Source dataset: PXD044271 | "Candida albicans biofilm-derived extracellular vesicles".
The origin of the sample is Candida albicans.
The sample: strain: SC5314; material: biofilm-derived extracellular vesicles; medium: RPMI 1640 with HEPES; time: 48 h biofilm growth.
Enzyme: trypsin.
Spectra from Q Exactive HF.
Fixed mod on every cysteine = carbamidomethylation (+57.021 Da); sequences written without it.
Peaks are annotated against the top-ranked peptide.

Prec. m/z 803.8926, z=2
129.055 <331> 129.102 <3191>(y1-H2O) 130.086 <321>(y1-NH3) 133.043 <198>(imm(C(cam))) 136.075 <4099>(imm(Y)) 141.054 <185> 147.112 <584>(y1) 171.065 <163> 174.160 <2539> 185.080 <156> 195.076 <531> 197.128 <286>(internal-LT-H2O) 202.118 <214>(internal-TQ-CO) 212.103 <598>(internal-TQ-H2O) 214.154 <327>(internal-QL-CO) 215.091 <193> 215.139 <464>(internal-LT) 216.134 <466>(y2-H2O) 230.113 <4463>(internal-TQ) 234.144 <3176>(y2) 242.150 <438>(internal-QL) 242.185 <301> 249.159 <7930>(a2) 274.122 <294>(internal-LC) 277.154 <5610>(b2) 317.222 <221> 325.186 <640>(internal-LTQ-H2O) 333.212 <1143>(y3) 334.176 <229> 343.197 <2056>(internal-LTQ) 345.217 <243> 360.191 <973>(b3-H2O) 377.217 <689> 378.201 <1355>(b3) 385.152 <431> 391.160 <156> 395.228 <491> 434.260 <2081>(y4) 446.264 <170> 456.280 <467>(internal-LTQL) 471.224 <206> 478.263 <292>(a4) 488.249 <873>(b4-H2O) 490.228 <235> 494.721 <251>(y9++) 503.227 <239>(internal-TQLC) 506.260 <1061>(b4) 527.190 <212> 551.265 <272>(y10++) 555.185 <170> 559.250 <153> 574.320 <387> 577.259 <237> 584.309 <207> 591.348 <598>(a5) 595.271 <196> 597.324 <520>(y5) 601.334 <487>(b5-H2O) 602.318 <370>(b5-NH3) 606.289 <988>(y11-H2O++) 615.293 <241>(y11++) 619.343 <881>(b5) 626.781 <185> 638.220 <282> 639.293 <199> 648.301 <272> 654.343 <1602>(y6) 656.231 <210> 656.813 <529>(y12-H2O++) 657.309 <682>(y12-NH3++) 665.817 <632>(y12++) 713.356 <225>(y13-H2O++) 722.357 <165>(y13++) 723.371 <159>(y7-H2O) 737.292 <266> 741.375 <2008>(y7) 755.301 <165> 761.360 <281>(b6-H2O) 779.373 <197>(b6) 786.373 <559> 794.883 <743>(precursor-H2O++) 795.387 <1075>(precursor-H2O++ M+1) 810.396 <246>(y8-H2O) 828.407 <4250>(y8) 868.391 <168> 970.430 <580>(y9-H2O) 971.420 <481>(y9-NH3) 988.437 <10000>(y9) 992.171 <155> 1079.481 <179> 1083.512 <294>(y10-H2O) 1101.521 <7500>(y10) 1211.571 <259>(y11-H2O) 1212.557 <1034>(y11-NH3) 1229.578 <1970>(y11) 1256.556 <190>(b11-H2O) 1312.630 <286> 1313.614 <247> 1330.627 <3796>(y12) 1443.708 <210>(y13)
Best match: YLTQLCSSGYTVSK
Assignment confidence: 99%
Close rivals: n/a
Modified residues: only the fixed ones | Formula: C70H111N17O24S | Precursor mass error: -0.1 ppm | Explained intensity: 88% | Bond coverage: 13 of 13